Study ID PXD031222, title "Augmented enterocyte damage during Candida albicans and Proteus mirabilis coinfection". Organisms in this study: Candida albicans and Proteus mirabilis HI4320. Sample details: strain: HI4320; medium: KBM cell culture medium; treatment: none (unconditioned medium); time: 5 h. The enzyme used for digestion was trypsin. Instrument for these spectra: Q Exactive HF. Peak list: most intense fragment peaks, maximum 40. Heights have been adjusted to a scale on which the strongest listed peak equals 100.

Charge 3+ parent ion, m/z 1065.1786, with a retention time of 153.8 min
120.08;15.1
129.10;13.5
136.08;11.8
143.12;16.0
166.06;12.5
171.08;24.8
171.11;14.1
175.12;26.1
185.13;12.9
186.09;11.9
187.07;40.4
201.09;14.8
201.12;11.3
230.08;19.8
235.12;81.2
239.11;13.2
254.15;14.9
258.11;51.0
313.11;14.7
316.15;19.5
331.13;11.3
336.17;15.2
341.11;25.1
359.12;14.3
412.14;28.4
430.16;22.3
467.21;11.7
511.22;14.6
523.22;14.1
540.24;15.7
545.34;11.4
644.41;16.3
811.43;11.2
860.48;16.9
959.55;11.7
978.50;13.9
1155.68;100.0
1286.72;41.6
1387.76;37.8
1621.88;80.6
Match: GDGEAVNGGETVANWDPHTMPVVSEVSGIIR
Chance of being right: 90%
Alternatives: none
Elemental formula: C136H213N39O48S | Monoisotopic mass: 3192.5146 Da | Precursor mass error: -0.2 ppm | Measured neutral mass: 3192.514 Da
Peak identities:
143.12 internal AV-CO
171.11 internal AV
175.12 y1
186.09 internal AN
187.07 internal GE
201.09 internal EA
201.12 internal TV
230.08 b3
235.12 internal PH
239.11 internal HT
258.11 internal GEA
316.15 internal VSE
331.13 a4
336.17 internal PHT
341.11 b4-H2O
359.12 b4
412.14 b5-H2O
430.16 b5
467.21 internal PHTM
511.22 b6-H2O
545.34 y5
644.41 y6
811.43 y15^2+
860.48 y8
959.55 y9
1155.68 y11
1286.72 y12
1387.76 y13
1621.88 y15